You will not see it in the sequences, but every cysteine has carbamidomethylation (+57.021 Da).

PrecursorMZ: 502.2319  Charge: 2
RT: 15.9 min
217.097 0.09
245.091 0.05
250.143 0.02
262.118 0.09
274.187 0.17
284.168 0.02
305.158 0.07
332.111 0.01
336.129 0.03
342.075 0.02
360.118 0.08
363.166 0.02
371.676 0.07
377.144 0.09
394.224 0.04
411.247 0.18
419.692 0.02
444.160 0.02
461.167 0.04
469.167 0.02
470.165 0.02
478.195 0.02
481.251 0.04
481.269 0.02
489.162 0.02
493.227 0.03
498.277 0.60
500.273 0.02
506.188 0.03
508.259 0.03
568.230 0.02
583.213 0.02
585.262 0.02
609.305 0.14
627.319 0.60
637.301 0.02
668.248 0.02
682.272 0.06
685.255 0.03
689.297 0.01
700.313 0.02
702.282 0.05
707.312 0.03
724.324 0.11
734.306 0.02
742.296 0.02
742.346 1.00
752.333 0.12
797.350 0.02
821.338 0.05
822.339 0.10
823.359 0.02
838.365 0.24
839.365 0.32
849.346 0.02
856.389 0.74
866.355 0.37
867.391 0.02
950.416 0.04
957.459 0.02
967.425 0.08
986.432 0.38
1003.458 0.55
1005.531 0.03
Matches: {"FNDESHVR": "firm, 99%"}
Molecular formula: C42H62N14O15
Calculated mass: 1002.4519 Da
Explained intensity: 68%
Observed mass: 1002.449 Da
Peptide ends: one end was not made by the enzyme
Fragment assignments: y6 742.35; y7 856.39; y4 498.28; y5 627.32; prec 1003.46; y7-NH3 839.37; y3 411.25; y2 274.19; y5-H2O 609.31; b3 377.14; b2 262.12; b3-NH3 360.12; y6(2+) 371.68; y5-H2O(2+) 305.16; b2-NH3 245.09; y4-NH3 481.25; prec-H2O(2+) 493.23; b4 506.19; DESH internal 469.17; a4 478.20; y7-H2O(2+) 419.69; b4-NH3 489.16; y6-NH3(2+) 363.17

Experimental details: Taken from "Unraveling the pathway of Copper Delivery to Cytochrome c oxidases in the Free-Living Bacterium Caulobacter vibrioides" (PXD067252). This one is from Caulobacter vibrioides NA1000. Recorded for this sample: strain: NA1000; material: whole cells. The digest was prepared with trypsin. Data were collected on timsTOF Pro.